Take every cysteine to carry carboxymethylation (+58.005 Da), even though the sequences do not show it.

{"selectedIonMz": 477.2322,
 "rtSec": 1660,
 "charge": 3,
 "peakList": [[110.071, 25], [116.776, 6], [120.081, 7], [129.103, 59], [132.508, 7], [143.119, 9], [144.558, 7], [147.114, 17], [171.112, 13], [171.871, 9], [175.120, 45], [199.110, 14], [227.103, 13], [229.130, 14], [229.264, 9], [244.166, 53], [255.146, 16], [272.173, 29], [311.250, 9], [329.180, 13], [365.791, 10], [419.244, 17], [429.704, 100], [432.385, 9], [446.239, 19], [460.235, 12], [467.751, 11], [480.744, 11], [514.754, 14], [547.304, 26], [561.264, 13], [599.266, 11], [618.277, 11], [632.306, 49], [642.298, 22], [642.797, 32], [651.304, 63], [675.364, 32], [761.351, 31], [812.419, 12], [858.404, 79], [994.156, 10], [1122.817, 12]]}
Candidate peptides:
1) KSGETDHQQFPR, probability 0.99
Precursor mass error: +0.1 ppm
Matched intensity: 38%
Bond coverage: 8 of 11
Protein: Ankyrin repeat domain-containing protein 26 (ANKRD26, Q9UPS8)
Taxon: Homo sapiens
Order not fixed by the main ion series: S2-E4, T5-D6
Fragment ions:
y1 +R 175.120
y2 +P 272.173
y3 +F 419.244
y4 +Q 547.304
y5 +Q 675.364
y6 +H 812.419
y8^2 +TD 514.754
y11^2 +SGE 651.304
b6 618.277
y10-NH3^2 599.266
y11-H2O^2 642.298
y11-NH3^2 642.797
b2-NH3 199.110
b3-H2O 255.146
imm. H 110.071
imm. F 120.081

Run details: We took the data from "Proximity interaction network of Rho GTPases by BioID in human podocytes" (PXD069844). Taxonomy: Homo sapiens. Conditions of this sample: material: immortalized podocytes, streptavidin pulldown; treatment: BioID bait Rac1; genotype: wild type. Proteins were proteolysed with trypsin. Mass spectrometer used: Orbitrap Fusion.